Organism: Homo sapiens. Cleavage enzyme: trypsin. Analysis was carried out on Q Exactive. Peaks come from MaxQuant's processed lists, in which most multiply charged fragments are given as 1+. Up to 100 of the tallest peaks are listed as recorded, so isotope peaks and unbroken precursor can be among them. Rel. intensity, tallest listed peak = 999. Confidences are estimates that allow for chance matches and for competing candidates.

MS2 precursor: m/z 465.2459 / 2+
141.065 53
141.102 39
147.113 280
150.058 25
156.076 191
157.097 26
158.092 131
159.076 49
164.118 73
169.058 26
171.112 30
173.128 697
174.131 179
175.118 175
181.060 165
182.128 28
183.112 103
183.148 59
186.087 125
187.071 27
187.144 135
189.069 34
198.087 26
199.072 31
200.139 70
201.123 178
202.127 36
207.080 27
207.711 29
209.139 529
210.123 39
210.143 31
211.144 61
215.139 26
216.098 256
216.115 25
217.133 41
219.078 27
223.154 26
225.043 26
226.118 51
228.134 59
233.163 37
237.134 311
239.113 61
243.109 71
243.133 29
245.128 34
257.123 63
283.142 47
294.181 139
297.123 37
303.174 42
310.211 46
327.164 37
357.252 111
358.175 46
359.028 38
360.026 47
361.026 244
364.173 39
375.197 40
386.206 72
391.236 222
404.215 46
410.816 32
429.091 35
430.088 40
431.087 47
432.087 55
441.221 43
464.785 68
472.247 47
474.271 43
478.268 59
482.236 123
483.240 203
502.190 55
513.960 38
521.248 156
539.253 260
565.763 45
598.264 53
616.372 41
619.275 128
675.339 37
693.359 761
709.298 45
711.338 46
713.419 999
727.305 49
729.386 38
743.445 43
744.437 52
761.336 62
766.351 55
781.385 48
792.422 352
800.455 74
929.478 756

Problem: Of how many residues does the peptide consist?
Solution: It has 8 residues.

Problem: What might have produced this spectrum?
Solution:
  HVTNSPFK | 99%

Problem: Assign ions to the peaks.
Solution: [(147.113, "y1"), (209.139, "a2"), (210.143, "a2 isotope"), (237.134, "b2"), (294.181, "y2"), (391.236, "y3"), (478.268, "y4"), (521.248, "b5-H2O"), (539.253, "b5"), (619.275, "b6-NH3"), (675.339, "y6-H2O"), (693.359, "y6"), (766.351, "b7-NH3"), (792.422, "y7"), (929.478, "parent")]

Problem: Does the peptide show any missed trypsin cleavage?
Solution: The peptide contains none.

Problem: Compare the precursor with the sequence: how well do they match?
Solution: The expected m/z is 465.2456, making the error +0.6 ppm.

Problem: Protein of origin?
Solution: Filamin-C (FLNC, Q14315), residues 2023 to 2030.

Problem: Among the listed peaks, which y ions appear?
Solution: y1, y2, y3, y4, y6 and y7.